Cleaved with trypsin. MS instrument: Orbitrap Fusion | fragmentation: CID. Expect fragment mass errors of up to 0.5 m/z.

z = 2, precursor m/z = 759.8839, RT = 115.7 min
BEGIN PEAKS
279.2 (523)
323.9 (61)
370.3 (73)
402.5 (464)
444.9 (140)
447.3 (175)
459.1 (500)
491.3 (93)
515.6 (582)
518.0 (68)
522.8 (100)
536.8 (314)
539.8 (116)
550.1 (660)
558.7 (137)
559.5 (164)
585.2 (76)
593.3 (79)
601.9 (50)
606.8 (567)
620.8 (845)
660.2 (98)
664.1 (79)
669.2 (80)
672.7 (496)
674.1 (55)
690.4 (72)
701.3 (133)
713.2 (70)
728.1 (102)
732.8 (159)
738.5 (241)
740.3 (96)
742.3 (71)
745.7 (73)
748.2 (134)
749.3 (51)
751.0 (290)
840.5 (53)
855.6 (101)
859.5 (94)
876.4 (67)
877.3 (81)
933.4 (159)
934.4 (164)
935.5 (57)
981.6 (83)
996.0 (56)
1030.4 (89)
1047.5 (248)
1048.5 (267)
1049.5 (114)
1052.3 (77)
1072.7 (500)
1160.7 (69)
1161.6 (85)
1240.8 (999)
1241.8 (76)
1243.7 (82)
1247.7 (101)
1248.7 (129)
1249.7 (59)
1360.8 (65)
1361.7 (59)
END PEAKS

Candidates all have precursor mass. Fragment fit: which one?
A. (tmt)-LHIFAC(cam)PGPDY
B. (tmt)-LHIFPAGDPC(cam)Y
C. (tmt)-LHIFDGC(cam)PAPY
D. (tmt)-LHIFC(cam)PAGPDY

C, sequence (tmt)-LHIFDGC(cam)PAPY. Compare the matched b and y ions: 3 for A, 3 for B, 13 for C and 3 for D.

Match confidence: 0.99
Peak identities: 1240.8: b9, 620.8: b9 2+, 279.2: y2, 1072.7: b7, 536.8: b7 2+, 751.0: precursor-H2O 2+, 447.3: y4, 855.6: b5, 1241.8: b9 13C